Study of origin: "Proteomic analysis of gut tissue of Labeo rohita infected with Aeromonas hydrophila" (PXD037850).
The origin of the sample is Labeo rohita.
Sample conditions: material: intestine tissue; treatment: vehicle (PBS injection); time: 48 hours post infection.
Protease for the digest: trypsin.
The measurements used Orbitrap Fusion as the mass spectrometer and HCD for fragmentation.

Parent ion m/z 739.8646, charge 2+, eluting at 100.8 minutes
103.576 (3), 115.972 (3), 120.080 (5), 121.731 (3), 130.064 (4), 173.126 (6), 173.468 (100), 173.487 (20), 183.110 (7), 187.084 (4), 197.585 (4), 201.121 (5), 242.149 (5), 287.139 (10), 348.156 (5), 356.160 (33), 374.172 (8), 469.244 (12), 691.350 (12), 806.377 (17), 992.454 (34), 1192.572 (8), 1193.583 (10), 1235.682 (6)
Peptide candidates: {"[+42.0106]-MISLWDSSLQEK": 0.90}
Calculated mass: 1477.7123 Da
Precursor error: +1.6 ppm
Intensity explained: 52%
Bonds covered: 5 of 11
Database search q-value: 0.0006
Neutral mass: 1477.715 Da
Ion assignments:
- 691.350: y(6)
- 806.377: y(7)
- 992.454: y(8)
- 1192.572: y(10)
- 287.139: b(2)
- 374.172: b(3)
- 356.160: b(3)-H2O
- 469.244: b(4)-H2O
- 173.126: internal-IS-CO
- 183.110: internal-IS-H2O
- 201.121: internal-IS
- 242.149: internal-LQ
- 1193.583: y(10)+i